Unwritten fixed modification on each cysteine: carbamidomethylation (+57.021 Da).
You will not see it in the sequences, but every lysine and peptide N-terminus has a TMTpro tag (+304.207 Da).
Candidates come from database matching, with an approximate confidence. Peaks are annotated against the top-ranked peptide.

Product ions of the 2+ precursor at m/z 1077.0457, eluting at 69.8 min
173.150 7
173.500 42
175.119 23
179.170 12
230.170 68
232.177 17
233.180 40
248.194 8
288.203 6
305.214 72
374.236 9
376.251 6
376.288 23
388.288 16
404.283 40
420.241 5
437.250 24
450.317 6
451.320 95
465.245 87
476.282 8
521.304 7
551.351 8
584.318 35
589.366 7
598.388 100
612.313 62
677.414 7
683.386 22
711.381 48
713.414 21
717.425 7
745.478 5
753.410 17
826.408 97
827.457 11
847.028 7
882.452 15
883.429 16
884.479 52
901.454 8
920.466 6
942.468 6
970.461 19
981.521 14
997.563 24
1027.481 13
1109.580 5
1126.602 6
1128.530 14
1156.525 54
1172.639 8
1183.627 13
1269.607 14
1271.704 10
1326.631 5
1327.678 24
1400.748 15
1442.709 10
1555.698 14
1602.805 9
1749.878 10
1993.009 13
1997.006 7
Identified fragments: y1 at 451.320 | y2 at 598.388 | y3 at 713.414 | y4 at 827.457 | y5 at 884.479 | y6 at 997.563 | y7 at 1126.602 | y8 at 1183.627 | y10 at 1327.678 | y11 at 1442.709 | b1 at 465.245 | b2 at 612.313 | b3 at 711.381 | b4 at 826.408 | b5 at 883.429 | b6 at 970.461 | b7 at 1027.481 | b8 at 1156.525 | b9 at 1269.607 | b10 at 1326.631 | b12 at 1555.698 | y7-NH3 at 1109.580 | a1 at 437.250 | a2 at 584.318 | a3 at 683.386 | a6 at 942.468 | a8 at 1128.530 | tag ion at 305.214
Rank 1: CFVDGSGEIGNDFK, 0.99
Theoretical neutral mass: 2152.0756 Da; Explained intensity: 65%; Backbone bonds with an ion: 13 of 13; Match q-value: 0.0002; Protein: Coxsackievirus and adenovirus receptor homolog (Cxadr, Q9R066); Position in protein: 146-159; Species: Rattus norvegicus; Observed mass: 2152.077 Da; Stretches of unproven order: none
Further peaks fit a co-eluting peptide: VFSDEVQQQAQLSTIR, 2+, precursor 1077.08. Ions: y1 at 175.119 | y2 at 288.203 | y4 at 476.282 | b2 at 551.351 | y5 at 589.366 | y6 at 717.425 | b4 at 753.410 | b5 at 882.452 | b6 at 981.521 | y10 at 1172.639 | y11 at 1271.704 | y12 at 1400.748 | y14 at 1602.805 | y15 at 1749.878

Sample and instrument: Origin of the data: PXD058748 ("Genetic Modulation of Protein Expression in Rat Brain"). The biological source of the sample is Rattus norvegicus. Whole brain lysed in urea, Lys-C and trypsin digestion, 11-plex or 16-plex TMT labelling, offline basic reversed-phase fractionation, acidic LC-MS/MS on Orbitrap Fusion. Recorded for this sample: material: whole brain. Digestion protease: trypsin. The instrument in this experiment was Orbitrap Fusion; ions were fragmented by HCD.